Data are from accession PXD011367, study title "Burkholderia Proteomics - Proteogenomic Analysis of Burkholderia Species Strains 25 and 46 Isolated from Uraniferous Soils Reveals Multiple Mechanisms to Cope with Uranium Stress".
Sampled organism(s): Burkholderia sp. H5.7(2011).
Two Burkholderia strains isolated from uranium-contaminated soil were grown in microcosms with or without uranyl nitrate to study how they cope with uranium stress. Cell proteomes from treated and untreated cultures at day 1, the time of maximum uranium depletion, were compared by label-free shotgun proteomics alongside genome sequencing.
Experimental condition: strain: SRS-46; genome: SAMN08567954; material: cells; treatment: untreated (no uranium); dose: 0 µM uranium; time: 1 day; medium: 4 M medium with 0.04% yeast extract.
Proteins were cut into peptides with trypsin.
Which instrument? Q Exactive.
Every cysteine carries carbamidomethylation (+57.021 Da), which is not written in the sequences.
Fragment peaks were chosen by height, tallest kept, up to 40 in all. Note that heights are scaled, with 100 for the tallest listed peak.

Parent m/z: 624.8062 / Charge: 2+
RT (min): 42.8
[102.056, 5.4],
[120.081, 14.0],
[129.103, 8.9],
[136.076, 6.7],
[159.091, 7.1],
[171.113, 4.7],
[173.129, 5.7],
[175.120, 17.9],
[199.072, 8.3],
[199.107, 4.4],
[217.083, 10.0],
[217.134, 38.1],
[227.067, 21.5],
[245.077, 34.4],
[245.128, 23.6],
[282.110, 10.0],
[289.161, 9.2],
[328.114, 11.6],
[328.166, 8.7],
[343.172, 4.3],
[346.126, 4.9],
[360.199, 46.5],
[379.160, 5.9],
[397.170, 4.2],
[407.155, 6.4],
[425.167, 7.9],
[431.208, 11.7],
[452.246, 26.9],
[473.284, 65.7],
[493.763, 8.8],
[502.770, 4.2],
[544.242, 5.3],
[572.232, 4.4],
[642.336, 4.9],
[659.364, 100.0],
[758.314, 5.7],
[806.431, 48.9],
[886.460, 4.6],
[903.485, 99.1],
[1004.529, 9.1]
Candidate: EDTPFWLANR
Confidence: secure, 99%
Alternative assignments: none found
Mods: none
Mass error: +3.5 ppm
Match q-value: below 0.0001
Precursor neutral mass: 1247.598 Da
Fragment ions:
m/z 175.120: y1
m/z 289.161: y2
m/z 360.199: y3
m/z 473.284: y4
m/z 659.364: y5
m/z 806.431: y6
m/z 903.485: y7
m/z 452.246: y7++
m/z 1004.529: y8
m/z 502.770: y8++
m/z 245.077: b2
m/z 346.126: b3
m/z 343.172: y3-NH3
m/z 642.336: y5-NH3
m/z 886.460: y7-NH3
m/z 493.763: y8-H2O++
m/z 227.067: b2-H2O
m/z 328.114: b3-H2O
m/z 425.167: b4-H2O
m/z 572.232: b5-H2O
m/z 758.314: b6-H2O
m/z 102.056: a1
m/z 217.083: a2
m/z 171.113: TP-CO internal
m/z 199.107: TP internal
m/z 217.134: PF-CO internal
m/z 245.128: PF internal
m/z 431.208: PFW internal
m/z 120.081: Imm-F
m/z 159.091: Imm-W